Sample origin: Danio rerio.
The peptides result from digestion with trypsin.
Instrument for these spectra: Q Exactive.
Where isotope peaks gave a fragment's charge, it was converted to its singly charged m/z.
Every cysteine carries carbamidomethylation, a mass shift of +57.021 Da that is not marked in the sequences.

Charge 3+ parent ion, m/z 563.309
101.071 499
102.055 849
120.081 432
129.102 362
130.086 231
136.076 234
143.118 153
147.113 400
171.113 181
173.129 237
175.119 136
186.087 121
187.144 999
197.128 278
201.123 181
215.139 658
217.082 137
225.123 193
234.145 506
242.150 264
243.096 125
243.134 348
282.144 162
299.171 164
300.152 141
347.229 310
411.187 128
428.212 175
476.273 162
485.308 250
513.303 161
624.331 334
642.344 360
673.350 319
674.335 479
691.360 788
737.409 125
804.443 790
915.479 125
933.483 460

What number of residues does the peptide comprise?
A total of 15 residues.

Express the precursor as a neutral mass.
From (m/z − 1.00728) × 3 we get 1686.905 Da.

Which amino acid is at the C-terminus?
The residue is lysine (K).

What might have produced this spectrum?
TLQGLEIELQSELSK, very strong, 99%

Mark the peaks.
101.07 imm Q, 102.06 imm E, 129.10 y1-H2O, 130.09 y1-NH3, 143.12 int(GL-CO), 147.11 y1, 171.11 int(GL), 173.13 int(LS-CO), 186.09 int(QG), 187.14 a2, 197.13 b2-H2O, 201.12 int(LS), 215.14 b2, 217.08 int(SE), 225.12 int(LE-H2O), 234.15 y2, 242.15 int(LQ), 243.13 int(LE), 299.17 int(LQG), 347.23 y3, 428.21 int(QGLE), 476.27 y4, 485.31 a5, 513.30 b5, 624.33 b6-H2O, 642.34 b6, 673.35 y6-H2O, 674.34 y6-NH3, 691.36 y6, 804.44 y7, 915.48 y8-H2O, 933.48 y8

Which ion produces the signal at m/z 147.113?
Ion y1 is the peak at m/z 147.113: the last residue (K), charge 1+.